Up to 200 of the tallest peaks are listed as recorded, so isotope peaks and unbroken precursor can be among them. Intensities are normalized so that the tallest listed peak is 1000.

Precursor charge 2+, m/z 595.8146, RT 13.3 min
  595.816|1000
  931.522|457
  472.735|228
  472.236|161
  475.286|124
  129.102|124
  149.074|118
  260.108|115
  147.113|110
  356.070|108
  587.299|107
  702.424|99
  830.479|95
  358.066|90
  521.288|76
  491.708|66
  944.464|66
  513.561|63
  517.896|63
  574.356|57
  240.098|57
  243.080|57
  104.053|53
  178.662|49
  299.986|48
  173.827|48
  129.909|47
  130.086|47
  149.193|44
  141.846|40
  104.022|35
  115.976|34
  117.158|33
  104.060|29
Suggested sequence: MQTQQVNTLK
Estimated confidence: almost certain, 99%
Modified residues: none
Chemical formula: C49H87N15O17S
Calculated monoisotopic mass: 1189.6125 Da
Precursor error: +1.8 ppm
Explained intensity: 64%
Protein: Rho-associated protein kinase 2 (ROCK2, O75116)
Residues: 812-821
Neutral mass: 1189.615 Da
Order not fixed by the main ion series: M1-Q2, N7-L9
Assigned peaks:
104.05 → imm. M
129.10 → y1-H2O
130.09 → y1-NH3
147.11 → y1
243.08 → b2-NH3
260.11 → b2
475.29 → y4
521.29 → y9-H2O^2+
574.36 → y5
587.30 → prec-NH3^2+
595.82 → prec^2+
702.42 → y6
830.48 → y7
931.52 → y8

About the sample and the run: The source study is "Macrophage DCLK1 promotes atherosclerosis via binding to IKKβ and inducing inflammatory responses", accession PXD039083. The sample comes from Homo sapiens. The digesting enzyme was trypsin. Mass spectrometer Q Exactive Plus, fragmentation HCD.